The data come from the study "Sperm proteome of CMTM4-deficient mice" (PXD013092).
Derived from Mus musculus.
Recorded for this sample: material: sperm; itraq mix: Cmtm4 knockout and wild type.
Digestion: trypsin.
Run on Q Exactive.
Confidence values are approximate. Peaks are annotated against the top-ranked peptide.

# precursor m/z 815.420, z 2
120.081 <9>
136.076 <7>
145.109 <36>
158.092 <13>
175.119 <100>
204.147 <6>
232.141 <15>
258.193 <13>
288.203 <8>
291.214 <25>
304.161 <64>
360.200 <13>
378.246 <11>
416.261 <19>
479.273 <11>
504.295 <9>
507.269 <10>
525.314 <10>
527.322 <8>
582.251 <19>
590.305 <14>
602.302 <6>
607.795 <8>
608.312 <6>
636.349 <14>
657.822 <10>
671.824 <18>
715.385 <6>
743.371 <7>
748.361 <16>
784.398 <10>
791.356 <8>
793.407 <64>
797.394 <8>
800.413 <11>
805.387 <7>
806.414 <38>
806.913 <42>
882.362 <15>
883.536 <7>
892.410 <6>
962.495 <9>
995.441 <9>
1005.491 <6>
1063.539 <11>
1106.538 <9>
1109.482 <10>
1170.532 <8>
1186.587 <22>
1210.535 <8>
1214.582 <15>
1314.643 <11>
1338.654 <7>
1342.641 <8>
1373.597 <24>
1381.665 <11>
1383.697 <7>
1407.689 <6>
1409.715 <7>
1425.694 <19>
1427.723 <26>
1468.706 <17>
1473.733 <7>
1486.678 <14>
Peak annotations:
120.081 → imm(F)
145.109 → tag ion
158.092 → y1-NH3
175.119 → y1
204.147 → a1
232.141 → b1
288.203 → y2
360.200 → b2
416.261 → y3
479.273 → a3
507.269 → b3
590.305 → b4-H2O
608.312 → b4
806.414 → p-H2O++
806.913 → p-NH3++
892.410 → y8-NH3
1005.491 → y9-NH3
1106.538 → y10-NH3
1186.587 → a10
1214.582 → b10
1314.643 → a11
1342.641 → b11
1381.665 → y12-NH3
Top candidate: [iTRAQ4plex]-SQFTITPGSEQIR and a sodium ion in place of a proton (+21.982 Da), position not fixed by the fragments
Match confidence: fairly confident
Alternative assignments: none in contention
Source protein: Aconitate hydratase, mitochondrial (Aco2, Q99KI0)
Position in protein: 412-424
Measured neutral mass: 1628.825 Da